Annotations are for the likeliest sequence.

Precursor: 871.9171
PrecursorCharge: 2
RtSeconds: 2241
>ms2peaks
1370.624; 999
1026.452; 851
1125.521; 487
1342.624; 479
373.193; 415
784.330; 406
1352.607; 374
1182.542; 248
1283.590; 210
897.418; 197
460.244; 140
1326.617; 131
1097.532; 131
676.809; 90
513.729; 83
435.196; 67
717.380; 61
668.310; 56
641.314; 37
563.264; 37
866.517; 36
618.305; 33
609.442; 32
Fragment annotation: {"460.24": "y5", "618.31": "y7 +GT", "717.38": "y8 +V", "435.20": "b3 +RYD", "784.33": "b6 +SFD", "897.42": "b7 +I", "1026.45": "b8 +E", "513.73": "b8^2", "1125.52": "b9 +V", "563.26": "b9^2", "1182.54": "b10 +G", "1283.59": "b11 +T", "1370.62": "b12 +S", "1352.61": "b12-18", "676.81": "b12-18^2", "1097.53": "a9", "1342.62": "a12"}
Plausible peptides:
1. RYDSFDIEVGTSPLGS (0.99)
Molecular formula: C76H115N19O28; Theoretical neutral mass: 1741.8159 Da; Mass error: +2.2 ppm; Matched intensity: 87%; Bond coverage: 8 of 15; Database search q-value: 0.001; Precursor neutral mass: 1741.820 Da; Residues whose order the peaks leave open: R1-D3, S4-D6, P13-S16

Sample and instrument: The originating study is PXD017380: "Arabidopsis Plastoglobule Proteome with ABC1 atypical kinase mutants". organism=Arabidopsis thaliana. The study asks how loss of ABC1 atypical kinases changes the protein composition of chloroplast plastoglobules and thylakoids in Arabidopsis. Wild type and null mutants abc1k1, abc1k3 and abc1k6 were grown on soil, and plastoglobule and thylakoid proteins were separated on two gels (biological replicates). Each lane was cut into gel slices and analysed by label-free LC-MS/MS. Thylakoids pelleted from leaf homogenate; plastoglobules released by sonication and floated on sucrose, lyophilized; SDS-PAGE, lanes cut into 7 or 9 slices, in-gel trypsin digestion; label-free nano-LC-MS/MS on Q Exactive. Recorded for this sample: strain: Col-0; time: 2.5 weeks growth; medium: soil, 16 hour photoperiod. Enzyme used for proteolysis: trypsin. Instrument used: Q Exactive.